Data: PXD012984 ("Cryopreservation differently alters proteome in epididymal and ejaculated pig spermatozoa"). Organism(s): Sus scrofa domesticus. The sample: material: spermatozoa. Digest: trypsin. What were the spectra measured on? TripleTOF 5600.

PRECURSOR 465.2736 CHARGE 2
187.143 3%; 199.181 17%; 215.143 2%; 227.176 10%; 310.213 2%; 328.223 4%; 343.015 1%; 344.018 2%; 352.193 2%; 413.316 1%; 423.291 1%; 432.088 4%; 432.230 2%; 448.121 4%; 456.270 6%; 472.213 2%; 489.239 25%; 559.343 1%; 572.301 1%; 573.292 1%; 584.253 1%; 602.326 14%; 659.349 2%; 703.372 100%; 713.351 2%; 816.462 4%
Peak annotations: y4 (489.24), y5 +I (602.33), y6 +T (703.37), y6^2 (352.19), y7 +I (816.46), b2 +LI (227.18), b3 +T (328.22), y4-17 (472.21), b3-18 (310.21), b4-18 (423.29), a2 (199.18), precursor-18^2 (456.27)
Ranked matches:
1. LITIGQER: 0.99
PTMs: none | Chemical formula: C40H72N12O13 | Calculated mass: 928.5342 Da | Explained intensity: 86% | Backbone bonds with an ion: 4 of 7 | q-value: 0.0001 | Measured neutral mass: 928.533 Da | Order not fixed by the main ion series: G5-R8